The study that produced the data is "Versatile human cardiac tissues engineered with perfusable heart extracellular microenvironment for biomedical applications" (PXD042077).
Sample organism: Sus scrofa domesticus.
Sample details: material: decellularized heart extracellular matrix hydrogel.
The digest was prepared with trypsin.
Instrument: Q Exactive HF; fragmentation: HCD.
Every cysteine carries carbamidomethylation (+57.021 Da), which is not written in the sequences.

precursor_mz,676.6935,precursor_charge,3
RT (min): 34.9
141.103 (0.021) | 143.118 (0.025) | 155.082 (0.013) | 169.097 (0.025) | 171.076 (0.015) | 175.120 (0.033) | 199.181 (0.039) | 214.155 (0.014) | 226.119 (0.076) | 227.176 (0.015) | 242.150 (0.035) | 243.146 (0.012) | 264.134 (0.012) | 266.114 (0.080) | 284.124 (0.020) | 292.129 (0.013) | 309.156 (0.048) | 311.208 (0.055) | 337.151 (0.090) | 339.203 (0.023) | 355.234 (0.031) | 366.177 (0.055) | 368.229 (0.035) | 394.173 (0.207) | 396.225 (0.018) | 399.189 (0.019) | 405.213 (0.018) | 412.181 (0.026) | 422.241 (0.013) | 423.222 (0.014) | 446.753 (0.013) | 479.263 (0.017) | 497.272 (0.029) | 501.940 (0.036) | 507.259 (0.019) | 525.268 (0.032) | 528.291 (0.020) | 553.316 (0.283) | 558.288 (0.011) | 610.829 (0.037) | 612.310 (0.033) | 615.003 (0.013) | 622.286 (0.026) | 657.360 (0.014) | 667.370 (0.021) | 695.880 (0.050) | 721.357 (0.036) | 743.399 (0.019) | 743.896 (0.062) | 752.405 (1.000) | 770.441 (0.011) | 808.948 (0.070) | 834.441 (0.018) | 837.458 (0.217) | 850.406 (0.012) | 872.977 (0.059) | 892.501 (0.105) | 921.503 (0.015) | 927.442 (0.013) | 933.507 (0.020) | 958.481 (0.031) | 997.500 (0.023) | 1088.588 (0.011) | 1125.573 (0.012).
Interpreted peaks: 141.10 -> internal-PA-CO | 155.08 -> internal-GP | 169.10 -> internal-PA | 171.08 -> internal-P(ox)G | 175.12 -> y(1) | 226.12 -> internal-GPA | 242.15 -> internal-AGL | 266.11 -> b(3)-H2O | 284.12 -> b(3) | 337.15 -> b(4)-H2O | 339.20 -> internal-PAGL | 394.17 -> b(5)-H2O | 399.19 -> internal-P(ox)GID | 412.18 -> b(5) | 422.24 -> internal-PGPIG | 446.75 -> y(10) 2+ | 497.27 -> a(6) | 507.26 -> b(6)-H2O | 525.27 -> b(6) | 528.29 -> y(6) | 553.32 -> y(12) 2+ | 610.83 -> y(13) 2+ | 612.31 -> internal-P(ox)GIDGR | 667.37 -> y(14) 2+ | 695.88 -> y(15) 2+ | 743.40 -> y(16)-H2O 2+ | 743.90 -> y(16)-NH3 2+ | 752.41 -> y(16) 2+ | 808.95 -> y(17) 2+ | 837.46 -> y(18) 2+ | 872.98 -> y(19) 2+ | 892.50 -> y(10) | 921.50 -> y(20) 2+ | 1088.59 -> y(12)-NH3
Peptide matches:
1) EGPAGLP(ox)GIDGRPGPIGPAGAR (fairly high, 90%)
PTMs: oxidation on P7 | Elemental formula: C87H142N28O28 | Error: +1.9 ppm | Matched intensity: 80% | Backbone bonds with an ion: 12 of 21 | Protein match: Alpha2 chain of type I collagen (COL1A2, A0A1S7J1Y9) | Protein positions: 465-486 | Taxon: Sus scrofa | Observed mass: 2027.059 Da | Stretches of unproven order: E1-G2, G11-R12, P13-I16, G17-A21